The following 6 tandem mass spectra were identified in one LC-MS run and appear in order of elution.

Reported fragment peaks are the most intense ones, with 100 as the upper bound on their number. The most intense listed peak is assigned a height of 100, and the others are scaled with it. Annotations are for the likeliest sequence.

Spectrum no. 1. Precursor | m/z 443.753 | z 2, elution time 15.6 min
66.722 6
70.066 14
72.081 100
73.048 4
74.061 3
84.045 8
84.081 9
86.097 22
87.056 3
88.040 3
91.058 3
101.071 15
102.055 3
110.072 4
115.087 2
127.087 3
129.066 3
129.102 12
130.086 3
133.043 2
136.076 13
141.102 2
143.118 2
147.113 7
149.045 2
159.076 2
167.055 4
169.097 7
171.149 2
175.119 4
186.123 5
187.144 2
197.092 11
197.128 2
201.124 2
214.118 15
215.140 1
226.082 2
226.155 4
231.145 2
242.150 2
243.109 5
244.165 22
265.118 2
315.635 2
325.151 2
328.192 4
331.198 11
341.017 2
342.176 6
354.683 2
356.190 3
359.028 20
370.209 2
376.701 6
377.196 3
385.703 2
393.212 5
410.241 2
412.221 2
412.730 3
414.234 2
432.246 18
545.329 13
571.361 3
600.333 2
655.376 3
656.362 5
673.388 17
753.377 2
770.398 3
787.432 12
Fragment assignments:
70.066  Imm-P
72.081  Imm-V
74.061  Imm-T
84.045  Imm-Q-NH3
84.081  Imm-K-NH3
86.097  Imm-L/I
87.056  Imm-N
101.071  Imm-Q
129.102  y1-H2O
130.086  y1-NH3
147.113  y1
186.123  a2
187.144  IT-CO internal
197.092  b2-NH3
197.128  IT-H2O internal
214.118  b2
215.140  IT internal
226.155  y2-H2O
242.150  QI internal
243.109  NQ internal
244.165  y2
325.151  b3-NH3
328.192  y6-H2O²⁺
331.198  y3
342.176  b3
356.190  NQI internal
385.703  y7-NH3²⁺
414.234  y4-H2O
432.246  y4
545.329  y5
655.376  y6-H2O
656.362  y6-NH3
673.388  y6
770.398  y7-NH3
787.432  y7
Possible sequences:
1) VNQITSPK, 0.99
Modified residues: none
Elemental formula: C38H67N11O13
Calculated monoisotopic mass: 885.4920 Da
Matched intensity: 73%
Cleavages seen: 7 of 7
Residues whose order the peaks leave open: none

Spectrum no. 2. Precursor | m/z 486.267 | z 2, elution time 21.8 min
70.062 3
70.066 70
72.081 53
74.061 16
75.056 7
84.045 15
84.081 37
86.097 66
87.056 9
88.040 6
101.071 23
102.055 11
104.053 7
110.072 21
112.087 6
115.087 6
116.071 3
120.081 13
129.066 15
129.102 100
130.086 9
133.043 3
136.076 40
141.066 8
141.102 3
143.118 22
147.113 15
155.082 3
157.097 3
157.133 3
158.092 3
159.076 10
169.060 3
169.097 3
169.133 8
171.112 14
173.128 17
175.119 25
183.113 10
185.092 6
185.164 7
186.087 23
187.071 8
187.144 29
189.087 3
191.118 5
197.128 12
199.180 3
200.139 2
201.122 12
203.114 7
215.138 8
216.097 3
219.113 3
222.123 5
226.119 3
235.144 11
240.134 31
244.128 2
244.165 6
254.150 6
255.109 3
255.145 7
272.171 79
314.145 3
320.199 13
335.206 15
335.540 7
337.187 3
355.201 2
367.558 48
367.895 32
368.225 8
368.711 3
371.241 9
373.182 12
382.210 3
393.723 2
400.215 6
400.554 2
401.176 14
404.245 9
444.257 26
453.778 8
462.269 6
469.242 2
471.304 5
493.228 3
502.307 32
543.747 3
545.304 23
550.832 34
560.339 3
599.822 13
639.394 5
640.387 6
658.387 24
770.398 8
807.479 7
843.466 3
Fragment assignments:
70.066  Imm-P
74.061  Imm-T
84.045  Imm-Q-NH3
86.097  Imm-L/I
101.071  a2
112.087  Imm-R-NH3
129.066  b2
158.092  a3
175.119  y1
186.087  b3
314.145  b4
393.723  y7²⁺
444.257  y4
545.304  y5
658.387  y6
843.466  y8
Possible sequences:
1) GAGQLTPATR, 0.99
Modified residues: none
Elemental formula: C40H70N14O14
Calculated monoisotopic mass: 970.5196 Da
Matched intensity: 25%
Cleavages seen: 6 of 9
Residues whose order the peaks leave open: G1-A2, P7-T9

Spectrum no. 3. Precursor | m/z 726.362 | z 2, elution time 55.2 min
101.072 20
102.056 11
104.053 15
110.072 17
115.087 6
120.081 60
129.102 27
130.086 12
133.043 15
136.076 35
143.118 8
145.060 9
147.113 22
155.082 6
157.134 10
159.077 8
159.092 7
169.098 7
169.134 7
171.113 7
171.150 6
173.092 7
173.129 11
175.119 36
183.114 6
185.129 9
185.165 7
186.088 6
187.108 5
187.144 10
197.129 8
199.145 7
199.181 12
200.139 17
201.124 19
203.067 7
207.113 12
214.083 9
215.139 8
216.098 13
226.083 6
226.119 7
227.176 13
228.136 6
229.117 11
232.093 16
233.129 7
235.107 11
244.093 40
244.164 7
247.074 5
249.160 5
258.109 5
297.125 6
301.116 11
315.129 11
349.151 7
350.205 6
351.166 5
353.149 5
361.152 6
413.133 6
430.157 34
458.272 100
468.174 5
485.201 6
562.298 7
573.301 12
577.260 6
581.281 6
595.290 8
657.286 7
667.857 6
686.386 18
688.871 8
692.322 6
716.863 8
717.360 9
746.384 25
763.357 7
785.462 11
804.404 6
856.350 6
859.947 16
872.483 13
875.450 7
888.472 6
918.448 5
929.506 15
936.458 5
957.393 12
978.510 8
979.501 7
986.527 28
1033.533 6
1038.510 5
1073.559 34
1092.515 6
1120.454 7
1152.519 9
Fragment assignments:
120.081  Imm-F
145.060  b2
175.119  y1
214.083  b3-H2O
232.093  b3
349.151  FSGG internal
361.152  b4-H2O
458.272  y4
573.301  y5
686.386  y6
717.360  parent-H2O²⁺
872.483  y8
929.506  y9
986.527  y10
1073.559  y11
Possible sequences:
1) SGSFSGGSVIDPSVR, 0.99
Modified residues: none
Elemental formula: C61H98N18O23
Calculated monoisotopic mass: 1450.7052 Da
Matched intensity: 31%
Cleavages seen: 10 of 14
Residues whose order the peaks leave open: S1-G2, S8-V9, P12-V14

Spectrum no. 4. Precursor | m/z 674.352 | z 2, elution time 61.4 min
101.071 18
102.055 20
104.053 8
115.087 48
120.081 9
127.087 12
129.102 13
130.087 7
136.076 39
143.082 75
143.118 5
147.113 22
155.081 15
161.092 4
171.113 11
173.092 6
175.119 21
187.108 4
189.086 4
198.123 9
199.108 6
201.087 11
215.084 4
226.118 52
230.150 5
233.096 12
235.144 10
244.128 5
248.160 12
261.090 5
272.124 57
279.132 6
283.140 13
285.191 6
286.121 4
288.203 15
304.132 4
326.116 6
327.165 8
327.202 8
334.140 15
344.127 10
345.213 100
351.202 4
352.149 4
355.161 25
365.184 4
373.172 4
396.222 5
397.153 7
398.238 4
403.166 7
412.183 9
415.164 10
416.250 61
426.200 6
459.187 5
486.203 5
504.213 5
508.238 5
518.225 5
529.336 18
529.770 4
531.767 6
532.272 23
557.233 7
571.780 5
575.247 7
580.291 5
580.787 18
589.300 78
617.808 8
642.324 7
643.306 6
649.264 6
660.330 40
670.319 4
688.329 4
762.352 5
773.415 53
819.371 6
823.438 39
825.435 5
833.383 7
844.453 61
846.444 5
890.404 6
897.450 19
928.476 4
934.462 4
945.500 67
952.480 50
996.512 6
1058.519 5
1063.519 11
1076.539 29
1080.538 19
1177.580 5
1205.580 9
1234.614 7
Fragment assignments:
101.071  Imm-Q
102.055  Imm-E
104.053  Imm-M
129.102  y1-H2O
130.087  y1-NH3
136.076  Imm-Y
143.118  a2
147.113  y1
171.113  b2
230.150  y2-H2O
248.160  y2
283.140  GPQ internal
327.202  y3-H2O
345.213  y3
355.161  PQE internal
396.222  b4
398.238  y4-H2O
412.183  GPQE internal
416.250  y4
508.238  b5-NH3
518.225  PQEY internal
529.336  y5
531.767  y9-H2O²⁺
580.291  y10-H2O²⁺
580.787  y10-NH3²⁺
589.300  y10²⁺
617.808  y11²⁺
649.264  PQEYM internal
670.319  b6-H2O
688.329  b6
762.352  PQEYMI internal
819.371  b7
823.438  y7
934.462  y8-H2O
952.480  y8
1063.519  y9-NH3
1080.538  y9
1234.614  y11
Possible sequences:
1) LGPQEYMIAPTK, 0.99
Modified residues: none
Elemental formula: C61H98N14O18S
Calculated monoisotopic mass: 1346.6904 Da
Matched intensity: 44%
Cleavages seen: 11 of 11
Residues whose order the peaks leave open: none

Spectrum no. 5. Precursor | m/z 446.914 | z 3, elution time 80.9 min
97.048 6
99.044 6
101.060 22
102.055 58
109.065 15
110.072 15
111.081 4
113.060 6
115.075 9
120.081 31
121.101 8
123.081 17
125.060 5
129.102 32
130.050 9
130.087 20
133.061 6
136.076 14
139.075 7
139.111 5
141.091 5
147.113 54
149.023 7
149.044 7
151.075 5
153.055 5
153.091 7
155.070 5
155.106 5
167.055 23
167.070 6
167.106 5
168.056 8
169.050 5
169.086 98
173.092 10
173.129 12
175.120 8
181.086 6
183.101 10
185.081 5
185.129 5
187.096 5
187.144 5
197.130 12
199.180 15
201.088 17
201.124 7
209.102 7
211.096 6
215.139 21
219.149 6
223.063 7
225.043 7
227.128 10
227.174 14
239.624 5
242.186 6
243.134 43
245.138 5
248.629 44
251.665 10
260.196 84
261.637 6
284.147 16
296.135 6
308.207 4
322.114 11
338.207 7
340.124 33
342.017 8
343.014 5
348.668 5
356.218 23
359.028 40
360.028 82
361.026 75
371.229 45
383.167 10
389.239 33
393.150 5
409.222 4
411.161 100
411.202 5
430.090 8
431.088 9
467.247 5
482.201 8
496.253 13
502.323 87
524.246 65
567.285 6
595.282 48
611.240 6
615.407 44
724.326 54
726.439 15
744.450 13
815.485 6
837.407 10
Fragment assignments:
102.055  Imm-E
110.072  Imm-H
129.102  y1-H2O
130.087  y1-NH3
147.113  y1
173.092  AE-CO internal
185.129  AI internal
199.180  LL-CO internal
201.088  AE internal
209.102  HA internal
215.139  EL-CO internal
227.174  LL internal
242.186  y2-H2O
243.134  EL internal
251.665  y4²⁺
260.196  y2
296.135  SHA internal
308.207  y5²⁺
322.114  b3-H2O
338.207  ELL-H2O internal
340.124  b3
356.218  ELL internal
371.229  y3-H2O
383.167  a4
389.239  y3
393.150  b4-H2O
409.222  SHAI internal
411.161  b4
496.253  a5
502.323  y4
524.246  b5
567.285  a6
595.282  b6
615.407  y5
724.326  b7
726.439  y6-H2O
744.450  y6
815.485  y7
837.407  b8
Possible sequences:
1) DSHAIAELLEIK, 0.99
Modified residues: none
Elemental formula: C59H99N15O20
Calculated monoisotopic mass: 1337.7191 Da
Matched intensity: 57%
Cleavages seen: 9 of 11
Residues whose order the peaks leave open: D1-H3

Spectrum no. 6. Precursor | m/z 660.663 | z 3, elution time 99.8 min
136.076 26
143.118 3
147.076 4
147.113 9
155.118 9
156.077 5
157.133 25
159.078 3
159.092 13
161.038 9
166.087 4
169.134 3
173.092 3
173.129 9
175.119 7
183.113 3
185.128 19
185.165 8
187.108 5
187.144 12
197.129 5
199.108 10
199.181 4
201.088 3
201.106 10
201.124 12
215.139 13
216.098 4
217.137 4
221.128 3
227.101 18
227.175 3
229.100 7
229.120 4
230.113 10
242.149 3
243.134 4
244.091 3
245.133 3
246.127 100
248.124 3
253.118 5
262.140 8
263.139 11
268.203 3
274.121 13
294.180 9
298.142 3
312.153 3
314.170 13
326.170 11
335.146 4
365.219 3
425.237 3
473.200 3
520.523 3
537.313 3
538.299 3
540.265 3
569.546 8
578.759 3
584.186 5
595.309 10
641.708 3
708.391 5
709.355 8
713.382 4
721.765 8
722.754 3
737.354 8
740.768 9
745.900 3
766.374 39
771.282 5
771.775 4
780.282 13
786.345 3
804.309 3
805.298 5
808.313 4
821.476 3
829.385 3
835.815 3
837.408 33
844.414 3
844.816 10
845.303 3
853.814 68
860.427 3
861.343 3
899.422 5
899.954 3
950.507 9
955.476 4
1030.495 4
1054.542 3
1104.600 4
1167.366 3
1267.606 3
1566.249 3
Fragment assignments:
147.113  y1
157.133  a2
183.113  y3²⁺
185.128  b2
242.149  LAG internal
294.180  y2
314.170  b3
365.219  y3
537.313  y5
709.355  y7
713.382  b7
766.374  y8
837.408  y9
844.414  b8
950.507  y10
1030.495  b10
1267.606  y13
Possible sequences:
1) AIEISQAMDALAGGDTAAFK, 0.99
Modified residues: none
Elemental formula: C85H138N22O30S
Calculated monoisotopic mass: 1978.9670 Da
Matched intensity: 23%
Cleavages seen: 12 of 19
Residues whose order the peaks leave open: A1-I2, I4-A7, D9-A10, G14-D15, T16-A17

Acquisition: Species of origin: Giardia lamblia ATCC 50803. The sample: material: trophozoite cells; medium: TYI-S-33; strain: WB-C6; genotype: parental, metronidazole sensitive. The proteins were cleaved with trypsin. Instrument: Q Exactive Plus; fragmentation: HCD.